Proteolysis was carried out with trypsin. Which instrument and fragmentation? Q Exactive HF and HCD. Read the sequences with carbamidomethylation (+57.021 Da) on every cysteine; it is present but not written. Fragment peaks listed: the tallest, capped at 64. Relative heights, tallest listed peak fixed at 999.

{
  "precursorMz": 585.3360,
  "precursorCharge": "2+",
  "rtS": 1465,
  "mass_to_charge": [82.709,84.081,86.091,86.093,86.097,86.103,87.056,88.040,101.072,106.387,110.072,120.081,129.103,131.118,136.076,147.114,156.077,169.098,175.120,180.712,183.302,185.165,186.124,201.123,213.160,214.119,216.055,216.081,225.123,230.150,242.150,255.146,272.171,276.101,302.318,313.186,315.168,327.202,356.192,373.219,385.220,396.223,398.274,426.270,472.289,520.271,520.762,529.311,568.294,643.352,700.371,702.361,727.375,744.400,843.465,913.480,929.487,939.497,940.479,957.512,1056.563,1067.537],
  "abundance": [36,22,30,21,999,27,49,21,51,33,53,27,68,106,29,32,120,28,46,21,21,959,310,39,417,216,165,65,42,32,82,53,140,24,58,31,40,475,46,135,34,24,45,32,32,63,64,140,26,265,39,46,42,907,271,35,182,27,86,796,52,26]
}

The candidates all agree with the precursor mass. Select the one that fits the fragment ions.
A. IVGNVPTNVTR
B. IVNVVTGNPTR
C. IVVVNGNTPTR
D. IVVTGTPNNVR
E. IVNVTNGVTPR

E (IVNVTNGVTPR). Per candidate, the matched b and y ions number 4 for A, 9 for B, 5 for C, 5 for D and 12 for E.

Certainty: high, 99%
Peak identities: 86.10 (L/I immonium), 185.17 (a2), 744.40 (y7), 957.51 (y9), 327.20 (b3), 213.16 (b2), 186.12 (internal VN-CO), 843.47 (y8), 643.35 (y6), 214.12 (internal VN), 272.17 (y2), 529.31 (y5), 373.22 (y3), 940.48 (y9-NH3), 255.15 (y2-NH3), 87.06 (N immonium), 175.12 (y1), 356.19 (y3-NH3), 398.27 (a4), 727.38 (y7-NH3), 315.17 (internal NVT), 201.12 (internal VT), 472.29 (y4), 426.27 (b4), 313.19 (internal VNV), 939.50 (y9-H2O)